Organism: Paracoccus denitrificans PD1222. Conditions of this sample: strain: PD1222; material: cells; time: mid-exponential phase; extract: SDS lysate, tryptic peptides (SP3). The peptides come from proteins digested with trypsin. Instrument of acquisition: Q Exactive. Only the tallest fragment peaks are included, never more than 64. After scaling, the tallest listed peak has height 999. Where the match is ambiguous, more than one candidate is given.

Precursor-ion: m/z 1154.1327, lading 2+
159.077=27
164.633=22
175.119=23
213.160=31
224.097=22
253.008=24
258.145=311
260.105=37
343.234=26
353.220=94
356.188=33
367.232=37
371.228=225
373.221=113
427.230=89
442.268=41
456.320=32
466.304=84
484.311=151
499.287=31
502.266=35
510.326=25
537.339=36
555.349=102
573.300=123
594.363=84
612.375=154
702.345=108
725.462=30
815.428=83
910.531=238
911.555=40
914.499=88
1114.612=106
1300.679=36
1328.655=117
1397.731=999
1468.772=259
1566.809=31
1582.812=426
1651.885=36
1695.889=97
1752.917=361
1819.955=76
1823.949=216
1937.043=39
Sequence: SAVLLAGLNAPGETVVIEAEPTR
Estimated confidence: 0.99
Molecular formula: C101H171N27O34
Theoretical neutral mass: 2306.2482 Da
Precursor mass error: +1.2 ppm
Bond coverage: 18 of 22
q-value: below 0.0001
Protein: 3-phosphoshikimate 1-carboxyvinyltransferase (aroA, A1B474)
Species: Paracoccus denitrificans
Precursor neutral mass: 2306.251 Da
Order not fixed by the main ion series: S1-A2, G12-E13, T14-V15, P21-T22
Interpreted peaks:
159.077=27 b2
164.633=22 ?
175.119=23 y1
213.160=31 internal VL
224.097=22 ?
253.008=24 ?
258.145=311 b3
260.105=37 ?
343.234=26 a4
353.220=94 b4-18
356.188=33 y3-17
367.232=37 ?
371.228=225 b4
373.221=113 y3
427.230=89 ?
442.268=41 ?
456.320=32 a5
466.304=84 b5-18
484.311=151 b5
499.287=31 ?
502.266=35 y4
510.326=25 ?
537.339=36 b6-18
555.349=102 b6
573.300=123 y5
594.363=84 b7-18
612.375=154 b7
702.345=108 y6
725.462=30 b8
815.428=83 y7
910.531=238 b10
911.555=40 ?
914.499=88 y8
1114.612=106 y10
1300.679=36 y12
1328.655=117 ?
1397.731=999 y13
1468.772=259 y14
1566.809=31 ?
1582.812=426 y15
1651.885=36 ?
1695.889=97 y16
1752.917=361 y17
1819.955=76 ?
1823.949=216 y18
1937.043=39 y19